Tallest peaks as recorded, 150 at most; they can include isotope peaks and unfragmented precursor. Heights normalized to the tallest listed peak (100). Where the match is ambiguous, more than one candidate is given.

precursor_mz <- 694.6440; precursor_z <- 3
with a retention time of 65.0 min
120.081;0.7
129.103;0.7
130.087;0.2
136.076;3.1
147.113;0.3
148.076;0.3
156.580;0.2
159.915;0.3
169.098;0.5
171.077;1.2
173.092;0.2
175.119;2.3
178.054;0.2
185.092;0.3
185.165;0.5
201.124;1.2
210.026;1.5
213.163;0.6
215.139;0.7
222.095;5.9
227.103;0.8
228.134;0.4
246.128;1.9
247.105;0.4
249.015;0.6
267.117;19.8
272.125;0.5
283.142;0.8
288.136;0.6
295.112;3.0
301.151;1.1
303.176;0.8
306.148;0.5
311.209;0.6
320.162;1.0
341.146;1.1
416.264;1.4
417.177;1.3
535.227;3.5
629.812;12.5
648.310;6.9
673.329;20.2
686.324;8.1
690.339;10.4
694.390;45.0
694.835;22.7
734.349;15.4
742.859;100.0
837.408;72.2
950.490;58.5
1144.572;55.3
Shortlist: {"MYSTDPENGHIFNC[Carbamidomethyl]IQR": "99%"}
PTMs: carbamidomethylation on C14; Elemental formula: C88H132N26O29S2; Calculated monoisotopic mass: 2080.9095 Da; Precursor mass error: +0.3 ppm; Bonds covered: 10 of 16; Residues whose order the peaks leave open: M1-Y2, S3-D5, P6-E7, G9-H10, N13-C14
Peak annotations: 120.08 is imm(F), 136.08 is imm(Y), 175.12 is y1+, 227.10 is int. PE, 267.12 is a2+, 295.11 is b2+, 303.18 is y2+, 341.15 is int. PEN, 416.26 is y3+, 535.23 is int. PENGH, 629.81 is y10++, 648.31 is int. PENGHI, 690.34 is y5+, 734.35 is y12-NH3++, 742.86 is y12++, 837.41 is y6+, 950.49 is y7+, 1144.57 is y9+

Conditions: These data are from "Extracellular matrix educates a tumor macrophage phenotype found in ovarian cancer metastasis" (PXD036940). Source species: Homo sapiens. Recorded for this sample: clinical group: ovarian cancer metastasis; extract: ECM enrichment, urea solubilization, trypsin digest. The digestion used trypsin. The data come from Q Exactive.